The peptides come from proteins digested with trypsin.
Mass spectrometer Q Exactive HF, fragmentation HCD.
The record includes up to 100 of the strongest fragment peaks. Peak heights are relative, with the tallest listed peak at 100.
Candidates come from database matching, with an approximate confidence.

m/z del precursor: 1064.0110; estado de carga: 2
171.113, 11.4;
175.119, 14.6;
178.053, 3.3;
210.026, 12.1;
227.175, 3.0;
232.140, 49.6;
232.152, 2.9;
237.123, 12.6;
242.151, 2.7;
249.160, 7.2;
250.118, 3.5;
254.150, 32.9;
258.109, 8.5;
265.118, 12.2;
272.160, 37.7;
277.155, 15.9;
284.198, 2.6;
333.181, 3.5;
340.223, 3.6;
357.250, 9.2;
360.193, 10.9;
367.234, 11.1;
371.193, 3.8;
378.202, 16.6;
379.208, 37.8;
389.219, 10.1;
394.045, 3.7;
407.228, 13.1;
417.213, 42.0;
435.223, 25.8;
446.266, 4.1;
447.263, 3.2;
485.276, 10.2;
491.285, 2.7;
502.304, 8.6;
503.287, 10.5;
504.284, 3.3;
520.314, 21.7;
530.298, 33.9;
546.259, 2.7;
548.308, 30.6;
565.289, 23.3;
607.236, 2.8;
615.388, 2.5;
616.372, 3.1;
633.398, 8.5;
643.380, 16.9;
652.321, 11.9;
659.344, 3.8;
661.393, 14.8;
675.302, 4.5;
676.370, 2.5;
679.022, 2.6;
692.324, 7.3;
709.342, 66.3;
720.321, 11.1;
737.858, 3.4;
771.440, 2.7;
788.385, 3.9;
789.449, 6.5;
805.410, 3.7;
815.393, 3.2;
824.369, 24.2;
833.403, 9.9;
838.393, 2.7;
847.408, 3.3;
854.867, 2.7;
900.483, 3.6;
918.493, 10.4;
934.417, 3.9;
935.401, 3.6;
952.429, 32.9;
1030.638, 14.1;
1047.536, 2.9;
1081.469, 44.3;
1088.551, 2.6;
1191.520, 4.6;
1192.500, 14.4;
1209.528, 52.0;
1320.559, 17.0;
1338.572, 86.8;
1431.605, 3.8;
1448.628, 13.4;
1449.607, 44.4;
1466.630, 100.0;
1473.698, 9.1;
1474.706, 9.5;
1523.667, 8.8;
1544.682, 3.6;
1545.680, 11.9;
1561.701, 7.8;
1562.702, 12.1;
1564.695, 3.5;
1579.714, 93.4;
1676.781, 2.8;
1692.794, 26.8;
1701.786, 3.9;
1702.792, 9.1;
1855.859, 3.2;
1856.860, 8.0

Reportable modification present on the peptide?
No reportable modification.

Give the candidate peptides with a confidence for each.
1) GLTYLLQEQEQDGSWFGR: 99%

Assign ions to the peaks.
y1: 175.119
y2: 232.140
y3: 379.208
y4: 565.289
y5: 652.321
y6: 709.342
y7: 824.369
y8: 952.429
y9: 1081.469
y10: 1209.528
y11: 1338.572
y12: 1466.630
y13: 1579.714
y14: 1692.794
y15: 1855.859
b2: 171.113
b3: 272.160
b4: 435.223
b5: 548.308
b6: 661.393
b7: 789.449
b8: 918.493
y8-H2O: 934.417
y8-NH3: 935.401
y10-H2O: 1191.520
y10-NH3: 1192.500
y11-H2O: 1320.559
y12-H2O: 1448.628
y12-NH3: 1449.607
y13-H2O: 1561.701
y14-NH3 2+: 838.393
b3-H2O: 254.150
b4-H2O: 417.213
b5-H2O: 530.298
b6-H2O: 643.380
b7-H2O: 771.440
b8-H2O: 900.483
a4: 407.228
a5: 520.314
a6: 633.398
int. LL: 227.175
int. TY-CO: 237.123
int. LQ: 242.151
int. YL-CO: 249.160
int. QE: 258.109
int. TY: 265.118
int. YL: 277.155
int. LTY-H2O: 360.193
int. LQE: 371.193
int. LTY: 378.202
int. LTYL: 491.285
y13-H2O 13C: 1562.702

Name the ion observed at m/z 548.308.
Ion: b5. m/z: 548.308. Corresponds to the first 5 residues (GLTYL), charge 1+.